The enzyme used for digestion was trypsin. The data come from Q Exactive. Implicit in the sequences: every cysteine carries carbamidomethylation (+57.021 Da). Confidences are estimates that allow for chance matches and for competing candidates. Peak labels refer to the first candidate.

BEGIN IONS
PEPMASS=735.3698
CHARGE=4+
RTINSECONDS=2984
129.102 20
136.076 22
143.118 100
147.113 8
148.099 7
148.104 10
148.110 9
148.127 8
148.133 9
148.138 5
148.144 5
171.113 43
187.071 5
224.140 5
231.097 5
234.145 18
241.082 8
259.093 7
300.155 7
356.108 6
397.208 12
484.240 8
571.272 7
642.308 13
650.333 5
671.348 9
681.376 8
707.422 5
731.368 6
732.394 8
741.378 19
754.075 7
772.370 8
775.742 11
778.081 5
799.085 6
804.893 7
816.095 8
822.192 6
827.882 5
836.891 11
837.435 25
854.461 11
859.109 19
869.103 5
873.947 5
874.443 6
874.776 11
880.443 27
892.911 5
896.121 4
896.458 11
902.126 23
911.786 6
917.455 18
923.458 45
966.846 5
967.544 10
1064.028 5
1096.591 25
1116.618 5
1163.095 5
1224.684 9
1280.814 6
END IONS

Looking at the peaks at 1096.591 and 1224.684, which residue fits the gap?
Observed 128.093, residue mass 128.095, matched to lysine (K).

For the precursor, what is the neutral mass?
Subtract 1.00728 from the m/z and multiply the result by 4: 2937.450 Da.

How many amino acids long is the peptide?
A total of 27 residues.

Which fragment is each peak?
129.10,y1-H2O
136.08,immonium Y
143.12,a2
147.11,y1
171.11,b2
187.07,internal DA
231.10,internal EE-CO
234.15,y2
241.08,internal EE-H2O
259.09,internal EE
300.16,b3
397.21,y3
484.24,y4
571.27,y5
642.31,y6
681.38,y12(2+)
732.39,y20(3+)
741.38,y7
799.09,y22(3+)
837.44,y23(3+)
854.46,y8
880.44,y24(3+)
923.46,y25(3+)
967.54,y9
1096.59,y10
1224.68,y11

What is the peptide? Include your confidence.
GLEEDAEGLRAFAAM[+15.9949]HKELIVASSYSK (0.99)

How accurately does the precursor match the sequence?
Compared with the calculated m/z (735.3708), the error amounts to -1.4 ppm.

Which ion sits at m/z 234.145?
Assignment for m/z 234.145: y2, i.e. the last 2 residues (SK), charge 1+.

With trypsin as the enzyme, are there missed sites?
2 altogether: after R10 and K17.